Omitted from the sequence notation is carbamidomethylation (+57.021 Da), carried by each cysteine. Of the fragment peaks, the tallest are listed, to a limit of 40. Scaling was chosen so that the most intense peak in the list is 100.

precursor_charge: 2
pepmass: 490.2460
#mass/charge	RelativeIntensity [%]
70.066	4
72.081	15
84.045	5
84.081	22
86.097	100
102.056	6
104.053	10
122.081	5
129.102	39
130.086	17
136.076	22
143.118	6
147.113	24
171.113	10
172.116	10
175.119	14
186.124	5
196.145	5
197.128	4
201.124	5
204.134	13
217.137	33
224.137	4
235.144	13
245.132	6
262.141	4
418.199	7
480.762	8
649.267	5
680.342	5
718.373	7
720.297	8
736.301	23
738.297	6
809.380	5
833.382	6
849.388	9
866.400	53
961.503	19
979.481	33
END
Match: IGEDRFDK
Reliability: very high, 99%
Modifications: none | Precursor mass error: +0.4 ppm | Intensity explained: 56% | Cleavages seen: 5 of 7 | Source protein: Stress protein DDR48 (DDR48, P18899) | Protein positions: 48-55 | Taxon: Saccharomyces cerevisiae | Residues whose order the peaks leave open: D4-F6
Assignments:
ion	m/z
imm(E-H2O)	84.05
imm(K-NH3)	84.08
imm(L/I)	86.10
imm(E)	102.06
y1-H2O	129.10
y1-NH3	130.09
a2	143.12
y1	147.11
b2	171.11
y2	262.14
y5	680.34
y6	809.38
b7	833.38
y7	866.40
prec	979.48

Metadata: Organisms in this study: Chlamydomonas reinhardtii and Saccharomyces cerevisiae. Yeast grown in full glucose medium, glass-bead lysis, GFP-Trap pull-down, on-bead trypsin digest, C18 stage tips; 30 cm C18 column, 90 min gradient, Q Exactive HF, data-dependent top15 HCD. Experimental condition: material: cell lysate; medium: full medium with 2% glucose; extract: GFP-Trap co-immunoprecipitation, on-bead tryptic digest. Proteins were cut into peptides with trypsin. What were the spectra measured on? Q Exactive HF. Where isotope peaks gave a fragment's charge, it was converted to its singly charged m/z.